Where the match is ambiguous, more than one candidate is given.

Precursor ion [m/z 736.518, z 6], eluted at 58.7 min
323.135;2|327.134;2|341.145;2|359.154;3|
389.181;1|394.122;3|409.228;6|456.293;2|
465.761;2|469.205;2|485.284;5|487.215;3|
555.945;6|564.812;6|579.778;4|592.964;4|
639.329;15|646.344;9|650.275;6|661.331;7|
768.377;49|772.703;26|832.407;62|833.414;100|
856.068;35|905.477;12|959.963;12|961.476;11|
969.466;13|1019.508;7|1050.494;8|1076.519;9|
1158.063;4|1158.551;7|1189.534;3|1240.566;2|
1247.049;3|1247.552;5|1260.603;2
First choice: LRFEDRIPTYEDQWSYYDDKQPYQPRPFENQHPR (fairly high, 90%)
Modifications: none | Cleavages seen: 13 of 33 | Neutral mass: 4413.064 Da | Order not shown by the fragments: L1-D5, R6-I7, P8-T9, E11-D12, W14-Y16, K20-Q21, P22-Q24, P25-Q31, H32-R34
Fragment matches: internal YY (327.13), internal DDK (359.15), internal QPY (389.18), internal YDD (394.12), y3 (409.23), b7++ (465.76), internal DDKQ (487.22), y13+++ (555.95), b9++ (564.81), y10++ (639.33), b10++ (646.34), b5 (661.33), b12++ (768.38), b13++ (832.41), y13++ (833.41), b15-H2O++ (959.96), b16++ (1050.49), y17++ (1076.52), b18++ (1189.53), b19++ (1247.05), b19++ iso1 (1247.55)

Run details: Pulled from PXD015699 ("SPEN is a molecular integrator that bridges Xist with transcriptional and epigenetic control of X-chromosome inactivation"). The specimen is from Mus musculus. Experimental condition: material: nuclear extract; extract: GFP-trap immunoprecipitate. Protease: trypsin. Instrument: Q Exactive HF-X; fragmentation: HCD.